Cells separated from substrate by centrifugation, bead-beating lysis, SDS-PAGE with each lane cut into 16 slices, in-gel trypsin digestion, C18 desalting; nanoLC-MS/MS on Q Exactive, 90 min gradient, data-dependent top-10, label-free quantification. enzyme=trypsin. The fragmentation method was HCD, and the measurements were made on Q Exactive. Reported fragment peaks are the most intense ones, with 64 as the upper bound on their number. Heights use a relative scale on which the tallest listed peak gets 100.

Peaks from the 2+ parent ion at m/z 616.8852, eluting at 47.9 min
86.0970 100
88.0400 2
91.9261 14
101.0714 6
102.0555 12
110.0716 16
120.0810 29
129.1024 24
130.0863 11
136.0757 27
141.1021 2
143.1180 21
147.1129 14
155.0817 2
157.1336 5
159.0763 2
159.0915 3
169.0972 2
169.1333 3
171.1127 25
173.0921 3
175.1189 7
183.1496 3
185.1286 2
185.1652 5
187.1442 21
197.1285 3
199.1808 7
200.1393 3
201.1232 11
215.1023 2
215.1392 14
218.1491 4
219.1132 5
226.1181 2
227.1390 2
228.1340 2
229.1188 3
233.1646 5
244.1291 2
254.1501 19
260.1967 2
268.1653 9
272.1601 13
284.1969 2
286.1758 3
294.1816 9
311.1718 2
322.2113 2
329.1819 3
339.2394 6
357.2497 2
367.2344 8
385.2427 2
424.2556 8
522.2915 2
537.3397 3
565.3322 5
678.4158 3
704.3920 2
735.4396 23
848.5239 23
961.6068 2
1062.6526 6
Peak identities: 86.0970 (Imm-L/I) | 120.0810 (Imm-F) | 129.1024 (y(1)-H2O) | 130.0863 (y(1)-NH3) | 143.1180 (a(2)) | 147.1129 (y(1)) | 155.0817 (int(AT-H2O)) | 159.0763 (int(GT)) | 171.1127 (b(2)) | 173.0921 (int(AT)) | 187.1442 (int(TI-CO)) | 197.1285 (int(TI-H2O)) | 215.1392 (int(TI)) | 228.1340 (int(GLG)) | 254.1501 (b(3)-H2O) | 268.1653 (int(ATI-H2O)) | 272.1601 (b(3)) | 284.1969 (int(ILG)) | 286.1758 (int(ATI)) | 294.1816 (y(2)) | 329.1819 (int(GLGT)) | 357.2497 (a(4)) | 367.2344 (b(4)-H2O) | 385.2427 (b(4)) | 537.3397 (b(6)-H2O) | 565.3322 (y(5)) | 678.4158 (y(6)) | 735.4396 (y(7)) | 848.5239 (y(8)) | 961.6068 (y(9)) | 1062.6526 (y(10))
Best candidate: VATILGLGTIFK [99%]
Modifications: none | Molecular formula: C59H101N13O15 | Calculated mass: 1231.7540 Da | Mass error: +1.5 ppm | Share of listed intensity explained: 69% | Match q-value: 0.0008 | Protein match: MobA-like NTP transferase domain-containing protein (COPRO5265_1284, B5Y9Y8) | Observed mass: 1231.756 Da | Residues whose order the peaks leave open: V1-A2, G8-I10